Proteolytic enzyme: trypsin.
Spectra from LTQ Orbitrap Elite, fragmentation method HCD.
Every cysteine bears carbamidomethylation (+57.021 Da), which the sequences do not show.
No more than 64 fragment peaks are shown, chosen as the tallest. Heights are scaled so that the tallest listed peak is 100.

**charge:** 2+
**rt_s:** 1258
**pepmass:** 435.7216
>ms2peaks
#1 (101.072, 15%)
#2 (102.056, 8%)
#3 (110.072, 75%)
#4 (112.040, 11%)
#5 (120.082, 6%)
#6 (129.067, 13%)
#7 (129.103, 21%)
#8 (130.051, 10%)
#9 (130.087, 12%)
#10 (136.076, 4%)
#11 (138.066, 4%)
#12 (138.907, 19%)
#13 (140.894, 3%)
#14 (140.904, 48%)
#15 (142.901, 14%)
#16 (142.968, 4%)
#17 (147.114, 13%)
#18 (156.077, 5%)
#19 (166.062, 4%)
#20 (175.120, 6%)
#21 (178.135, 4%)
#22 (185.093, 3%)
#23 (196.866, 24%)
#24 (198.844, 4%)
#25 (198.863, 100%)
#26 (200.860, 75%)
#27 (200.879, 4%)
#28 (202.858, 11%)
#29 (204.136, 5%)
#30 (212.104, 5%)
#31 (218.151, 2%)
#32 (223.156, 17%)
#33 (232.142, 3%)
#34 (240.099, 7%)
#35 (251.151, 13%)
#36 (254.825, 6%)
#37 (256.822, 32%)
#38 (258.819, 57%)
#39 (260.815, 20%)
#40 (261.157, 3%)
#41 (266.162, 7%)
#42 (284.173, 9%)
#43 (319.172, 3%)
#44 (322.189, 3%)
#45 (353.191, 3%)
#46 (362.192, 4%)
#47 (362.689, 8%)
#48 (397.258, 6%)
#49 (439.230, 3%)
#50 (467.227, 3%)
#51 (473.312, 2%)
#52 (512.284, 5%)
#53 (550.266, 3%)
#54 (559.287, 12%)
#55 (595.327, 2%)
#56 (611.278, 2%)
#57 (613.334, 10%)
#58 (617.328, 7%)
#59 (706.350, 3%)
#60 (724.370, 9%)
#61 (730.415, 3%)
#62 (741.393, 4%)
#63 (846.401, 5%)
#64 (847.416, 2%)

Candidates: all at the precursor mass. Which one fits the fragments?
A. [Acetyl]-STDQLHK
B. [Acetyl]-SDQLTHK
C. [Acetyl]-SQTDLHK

Final answer: C, [Acetyl]-SQTDLHK.

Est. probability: 99%
Labelled peaks: 101.072 immonium Q, 102.056 a1, 110.072 immonium H, 129.103 y1-H2O, 130.051 b1, 130.087 y1-NH3, 147.114 y1, 240.099 b2-H2O, 266.162 y2-H2O, 284.173 y2, 362.192 y6-H2O 2+, 362.689 y6-NH3 2+, 397.258 y3, 467.227 internal TDLH, 512.284 y4, 595.327 y5-H2O, 613.334 y5, 724.370 y6-NH3, 741.393 y6